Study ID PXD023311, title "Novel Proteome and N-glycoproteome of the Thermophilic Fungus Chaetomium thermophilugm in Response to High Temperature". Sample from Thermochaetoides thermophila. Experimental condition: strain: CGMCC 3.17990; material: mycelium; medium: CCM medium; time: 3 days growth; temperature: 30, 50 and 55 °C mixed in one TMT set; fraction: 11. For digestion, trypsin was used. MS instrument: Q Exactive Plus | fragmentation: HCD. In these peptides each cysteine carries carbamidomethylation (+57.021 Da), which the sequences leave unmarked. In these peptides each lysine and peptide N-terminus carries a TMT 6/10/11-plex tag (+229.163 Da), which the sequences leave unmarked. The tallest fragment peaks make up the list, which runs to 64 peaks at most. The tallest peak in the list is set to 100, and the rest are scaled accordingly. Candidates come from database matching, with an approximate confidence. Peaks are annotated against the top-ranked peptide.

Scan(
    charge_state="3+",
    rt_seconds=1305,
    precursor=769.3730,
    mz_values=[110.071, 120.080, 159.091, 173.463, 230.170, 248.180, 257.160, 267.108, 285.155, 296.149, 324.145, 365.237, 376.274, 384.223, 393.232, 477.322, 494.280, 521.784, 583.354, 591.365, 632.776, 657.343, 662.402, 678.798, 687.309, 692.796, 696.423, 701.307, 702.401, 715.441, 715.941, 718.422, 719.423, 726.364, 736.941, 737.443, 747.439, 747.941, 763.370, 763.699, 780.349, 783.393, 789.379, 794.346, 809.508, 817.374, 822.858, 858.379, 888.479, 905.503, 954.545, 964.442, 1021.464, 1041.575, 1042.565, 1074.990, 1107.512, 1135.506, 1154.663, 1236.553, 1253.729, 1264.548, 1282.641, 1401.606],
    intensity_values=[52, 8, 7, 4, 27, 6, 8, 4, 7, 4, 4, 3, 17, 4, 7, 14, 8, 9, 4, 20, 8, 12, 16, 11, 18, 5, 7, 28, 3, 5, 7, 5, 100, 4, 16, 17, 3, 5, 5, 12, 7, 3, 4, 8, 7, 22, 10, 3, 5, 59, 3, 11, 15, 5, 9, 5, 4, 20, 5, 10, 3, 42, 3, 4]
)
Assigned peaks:
110.071 immonium H
120.080 immonium F
159.091 immonium W
230.170 intact tag
267.108 internal EH
296.149 internal HW-CO
324.145 internal HW
365.237 a1
376.274 y1
393.232 b1
477.322 y2
494.280 b2
521.784 y7 2+
591.365 y3
657.343 b3
662.402 y4
692.796 b9-NH3 2+
701.307 b9 2+
702.401 y5-NH3
719.423 y5
763.370 p-H2O 3+
763.699 p-NH3 3+
789.379 a4
794.346 b10 2+
817.374 b4
822.858 b11 2+
858.379 b12 2+
888.479 y6-NH3
905.503 y6
964.442 b5
1021.464 b6
1042.565 y7
1107.512 a7
1135.506 b7
1236.553 a8
1264.548 b8
1401.606 b9
Putative peptide: YTYCFGNEHWGANTK (prob. 0.99)
Modified residues: only the fixed ones; Calculated mass: 2305.0992 Da; Share of listed intensity explained: 77%; Backbone bonds with an ion: 14 of 14; Protein match: GOLD domain-containing protein (CTHT_0058050, G0SCQ4); Residues: 94-108; Precursor neutral mass: 2305.097 Da; Residues whose order the peaks leave open: none